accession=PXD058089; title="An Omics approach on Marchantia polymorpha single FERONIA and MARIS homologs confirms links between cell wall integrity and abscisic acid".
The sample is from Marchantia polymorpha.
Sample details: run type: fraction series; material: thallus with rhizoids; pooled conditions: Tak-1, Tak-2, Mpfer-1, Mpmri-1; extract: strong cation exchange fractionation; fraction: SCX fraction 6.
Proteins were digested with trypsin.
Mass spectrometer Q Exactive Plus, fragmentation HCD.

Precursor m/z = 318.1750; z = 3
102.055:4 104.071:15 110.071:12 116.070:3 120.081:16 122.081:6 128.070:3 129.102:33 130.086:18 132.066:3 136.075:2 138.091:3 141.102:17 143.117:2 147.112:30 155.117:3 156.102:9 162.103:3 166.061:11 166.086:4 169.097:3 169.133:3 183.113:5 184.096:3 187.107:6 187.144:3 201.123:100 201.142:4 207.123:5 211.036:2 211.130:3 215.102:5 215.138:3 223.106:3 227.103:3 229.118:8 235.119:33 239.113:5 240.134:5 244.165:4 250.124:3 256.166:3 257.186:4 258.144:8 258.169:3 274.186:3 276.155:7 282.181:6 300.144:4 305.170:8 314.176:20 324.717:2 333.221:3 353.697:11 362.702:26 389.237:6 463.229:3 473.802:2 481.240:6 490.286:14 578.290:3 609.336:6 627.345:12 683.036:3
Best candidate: DLPHTLEK
Match confidence: 99%
Modified residues: none | Intensity explained: 67% | Organism: Marchantia polymorpha | Order taken from the database: D1-L2
Peak assignments:
102.055 4 imm(E)
104.071 15 unknown
110.071 12 imm(H)
116.070 3 unknown
120.081 16 unknown
122.081 6 unknown
128.070 3 unknown
129.102 33 y_1-H2O
130.086 18 y_1-NH3
132.066 3 unknown
136.075 2 unknown
138.091 3 unknown
141.102 17 unknown
143.117 2 unknown
147.112 30 y_1
155.117 3 unknown
156.102 9 unknown
162.103 3 unknown
166.061 11 unknown
166.086 4 unknown
169.097 3 unknown
169.133 3 unknown
183.113 5 unknown
184.096 3 unknown
187.107 6 unknown
187.144 3 TL-CO internal
201.123 100 a_2
201.142 4 unknown
207.123 5 PH-CO internal
211.036 2 unknown
211.130 3 unknown
215.102 5 unknown
215.138 3 TL internal
223.106 3 unknown
227.103 3 unknown
229.118 8 b_2
235.119 33 PH internal
239.113 5 HT internal
240.134 5 unknown
244.165 4 unknown
250.124 3 unknown
256.166 3 unknown
257.186 4 unknown
258.144 8 y_2-H2O
258.169 3 unknown
274.186 3 unknown
276.155 7 y_2
282.181 6 unknown
300.144 4 unknown
305.170 8 y_5-H2O++
314.176 20 y_5++
324.717 2 unknown
333.221 3 unknown
353.697 11 y_6-H2O++
362.702 26 y_6++
389.237 6 y_3
463.229 3 b_4
473.802 2 unknown
481.240 6 HTLE internal
490.286 14 y_4
578.290 3 PHTLE internal
609.336 6 y_5-H2O
627.345 12 y_5
683.036 3 unknown